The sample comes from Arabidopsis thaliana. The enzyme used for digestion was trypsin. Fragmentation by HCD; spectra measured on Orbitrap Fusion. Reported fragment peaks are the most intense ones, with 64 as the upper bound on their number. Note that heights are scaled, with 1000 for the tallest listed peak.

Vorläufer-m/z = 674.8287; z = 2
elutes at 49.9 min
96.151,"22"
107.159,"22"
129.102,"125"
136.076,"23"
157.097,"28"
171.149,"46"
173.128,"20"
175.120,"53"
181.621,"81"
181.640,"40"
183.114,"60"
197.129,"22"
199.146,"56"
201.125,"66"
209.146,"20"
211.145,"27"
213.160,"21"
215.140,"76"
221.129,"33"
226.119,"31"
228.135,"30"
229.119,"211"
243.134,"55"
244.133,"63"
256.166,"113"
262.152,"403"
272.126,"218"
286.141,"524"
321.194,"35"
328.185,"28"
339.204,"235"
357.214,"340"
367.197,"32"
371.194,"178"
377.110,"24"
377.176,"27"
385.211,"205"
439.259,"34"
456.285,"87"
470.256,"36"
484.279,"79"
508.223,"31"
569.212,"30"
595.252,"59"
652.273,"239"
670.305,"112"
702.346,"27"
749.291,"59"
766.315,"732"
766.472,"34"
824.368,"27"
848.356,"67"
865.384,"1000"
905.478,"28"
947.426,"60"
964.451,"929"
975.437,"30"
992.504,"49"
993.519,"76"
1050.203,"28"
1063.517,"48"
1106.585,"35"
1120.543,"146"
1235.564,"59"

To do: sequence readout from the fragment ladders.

The precursor at m/z 674.8287, charge 2+, has a neutral mass of 1347.643 Da.

y series from the C-terminal end, starting value H2O + H+ (19.018):
y1 175.120: +156.102 = R
y2 262.152: +87.032 = S
y3 377.176: +115.024 = D
y4 508.223: +131.047 = M
y5 595.252: +87.029 = S
y6 652.273: +57.021 = G
y7 766.315: +114.042 = N
y8 865.384: +99.069 = V
y9 964.451: +99.067 = V
y10 1063.517: +99.066 = V
y11 1120.543: +57.026 = G
y12 1235.564: +115.021 = D
From the last y ion to the intact peptide (MH+): 113.09 = L/I

b series, N-terminal residue first, counted from a proton (1.007):
b2 229.119: +228.112 = tentatively D + L/I, or E + V, or M + P, order unknown
b3 286.141: +57.022 = G
b4 385.211: +99.070 = V
b5 484.279: +99.068 = V

With a calculated mass of 1347.645 Da, LDGVVVNGSMDSR is the matched peptide. The ladders do not distinguish L from I.

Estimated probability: 0.99
Annotated peaks:
y1	175.120
y2	262.152
y3	377.176
y4	508.223
y5	595.252
y6	652.273
y7	766.315
y8	865.384
y9	964.451
y10	1063.517
y11	1120.543
y12	1235.564
b2	229.119
b3	286.141
b4	385.211
b5	484.279
y7-NH3	749.291
y8-NH3	848.356
y9-NH3	947.426
b4-H2O	367.197
a2	201.125
a4	357.214
a5	456.285
int GV-CO	129.102
int GV	157.097
int VV-CO	171.149
int VV	199.146
int GVV	256.166
int DGV	272.126
int DGVV	371.194